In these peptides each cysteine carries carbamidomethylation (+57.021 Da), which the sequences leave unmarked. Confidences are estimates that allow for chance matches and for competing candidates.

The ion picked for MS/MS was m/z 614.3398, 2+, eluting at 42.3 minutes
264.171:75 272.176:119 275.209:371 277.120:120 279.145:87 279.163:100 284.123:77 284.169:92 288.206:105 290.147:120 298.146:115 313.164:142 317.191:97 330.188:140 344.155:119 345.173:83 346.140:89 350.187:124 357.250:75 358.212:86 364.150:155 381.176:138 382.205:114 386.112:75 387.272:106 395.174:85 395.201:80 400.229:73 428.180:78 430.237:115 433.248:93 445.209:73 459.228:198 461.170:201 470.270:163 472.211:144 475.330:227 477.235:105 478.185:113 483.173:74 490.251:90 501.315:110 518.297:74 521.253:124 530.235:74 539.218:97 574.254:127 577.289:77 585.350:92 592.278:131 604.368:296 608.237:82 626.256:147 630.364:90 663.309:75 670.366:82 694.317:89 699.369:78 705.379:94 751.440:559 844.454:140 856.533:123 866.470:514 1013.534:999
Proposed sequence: TIFDFESIKK
P(correct): 0.99
Formula: C58H90N12O17 | Monoisotopic mass: 1226.6547 Da | Bond coverage: 6 of 9 | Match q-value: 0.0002
Peak annotations:
264.171 75 ?
272.176 119 ?
275.209 371 y2
277.120 120 ?
279.145 87 ?
279.163 100 ?
284.123 77 ?
284.169 92 ?
288.206 105 ?
290.147 120 ?
298.146 115 ?
313.164 142 ?
317.191 97 ?
330.188 140 ?
344.155 119 ?
345.173 83 ?
346.140 89 int. FES-H2O
350.187 124 ?
357.250 75 ?
358.212 86 ?
364.150 155 int. FES
381.176 138 ?
382.205 114 ?
386.112 75 ?
387.272 106 ?
395.174 85 ?
395.201 80 ?
400.229 73 ?
428.180 78 ?
430.237 115 ?
433.248 93 ?
445.209 73 ?
459.228 198 b4-H2O
461.170 201 ?
470.270 163 ?
472.211 144 ?
475.330 227 y4
477.235 105 b4
478.185 113 ?
483.173 74 ?
490.251 90 ?
501.315 110 ?
518.297 74 ?
521.253 124 ?
530.235 74 ?
539.218 97 int. FDFE
574.254 127 ?
577.289 77 ?
585.350 92 ?
592.278 131 ?
604.368 296 y5
608.237 82 ?
626.256 147 ?
630.364 90 ?
663.309 75 ?
670.366 82 ?
694.317 89 ?
699.369 78 ?
705.379 94 ?
751.440 559 y6
844.454 140 ?
856.533 123 ?
866.470 514 y7
1013.534 999 y8

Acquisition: This sample is of Hordeum vulgare origin. The sample: strain: Morex. Proteolytic enzyme: trypsin. The peptides were measured on maXis.